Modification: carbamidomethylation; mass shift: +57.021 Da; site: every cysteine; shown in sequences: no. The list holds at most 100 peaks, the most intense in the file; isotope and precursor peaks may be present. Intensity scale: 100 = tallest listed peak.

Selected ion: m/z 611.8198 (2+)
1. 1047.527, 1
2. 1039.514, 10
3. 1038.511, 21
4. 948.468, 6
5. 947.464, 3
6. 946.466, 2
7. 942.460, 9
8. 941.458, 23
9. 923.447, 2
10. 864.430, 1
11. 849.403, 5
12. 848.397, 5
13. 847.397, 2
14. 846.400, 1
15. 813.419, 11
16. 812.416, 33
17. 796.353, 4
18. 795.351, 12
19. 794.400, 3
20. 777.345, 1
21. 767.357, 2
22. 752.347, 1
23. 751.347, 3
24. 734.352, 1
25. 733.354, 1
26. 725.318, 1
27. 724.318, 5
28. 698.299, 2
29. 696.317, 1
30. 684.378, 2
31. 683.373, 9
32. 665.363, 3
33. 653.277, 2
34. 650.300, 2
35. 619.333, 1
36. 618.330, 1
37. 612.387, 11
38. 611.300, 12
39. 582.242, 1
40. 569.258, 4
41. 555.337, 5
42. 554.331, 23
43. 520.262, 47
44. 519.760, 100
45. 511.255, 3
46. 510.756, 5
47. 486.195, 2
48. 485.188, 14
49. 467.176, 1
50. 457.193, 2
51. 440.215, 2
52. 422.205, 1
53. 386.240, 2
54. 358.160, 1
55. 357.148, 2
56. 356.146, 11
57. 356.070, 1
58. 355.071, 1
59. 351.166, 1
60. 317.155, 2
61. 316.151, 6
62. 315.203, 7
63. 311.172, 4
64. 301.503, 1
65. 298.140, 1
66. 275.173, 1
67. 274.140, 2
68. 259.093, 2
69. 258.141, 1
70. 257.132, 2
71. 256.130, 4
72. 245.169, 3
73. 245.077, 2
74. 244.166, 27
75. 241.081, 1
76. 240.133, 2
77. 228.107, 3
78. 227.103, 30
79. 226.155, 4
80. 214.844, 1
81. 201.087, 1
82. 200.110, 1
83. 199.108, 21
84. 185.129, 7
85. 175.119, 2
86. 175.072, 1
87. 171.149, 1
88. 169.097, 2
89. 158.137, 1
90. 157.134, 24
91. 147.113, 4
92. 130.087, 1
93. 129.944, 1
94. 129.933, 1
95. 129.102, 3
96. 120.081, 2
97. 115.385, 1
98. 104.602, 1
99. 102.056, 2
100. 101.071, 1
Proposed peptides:
  ALPEEEPAAAPK: near certain, 99%
Mods: none | Calculated mass: 1221.6241 Da | Cleavages seen: 9 of 11 | Precursor neutral mass: 1221.625 Da | Residues the ladder does not order: A1-L2, P7-A8
Fragment matches: 102.056 = immonium E, 129.102 = y1-H2O, 130.087 = y1-NH3, 147.113 = y1, 157.134 = a2, 158.137 = a2 iso1, 169.097 = internal PA, 185.129 = b2, 199.108 = internal PE-CO, 200.110 = internal PE-CO iso1, 226.155 = y2-H2O, 227.103 = internal PE, 228.107 = internal PE iso1, 240.133 = internal PAA, 241.081 = internal EE-H2O, 244.166 = y2, 245.169 = y2 iso1, 259.093 = internal EE, 298.140 = internal EPA, 311.172 = internal PAAA, 315.203 = y3, 356.146 = internal PEE, 357.148 = internal PEE iso1, 386.240 = y4, 485.188 = internal PEEE, 486.195 = internal PEEE iso1, 510.756 = y10-H2O 2+, 511.255 = y10-H2O 2+ iso1, 519.760 = y10 2+, 520.262 = y10 2+ iso1, 554.331 = y6, 555.337 = y6 iso1, 582.242 = internal PEEEP, 653.277 = internal PEEEPA, 665.363 = y7-H2O, 683.373 = y7, 684.378 = y7 iso1, 794.400 = y8-H2O, 812.416 = y8, 813.419 = y8 iso1, 923.447 = y9-H2O, 941.458 = y9, 942.460 = y9 iso1, 1038.511 = y10, 1039.514 = y10 iso1

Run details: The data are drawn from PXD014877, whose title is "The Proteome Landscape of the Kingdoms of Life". Sample details: organism: Gallus gallus; fraction: high-pH fraction 7. The protein sample was treated with trypsin for digestion. Data were collected with HCD fragmentation on Q Exactive.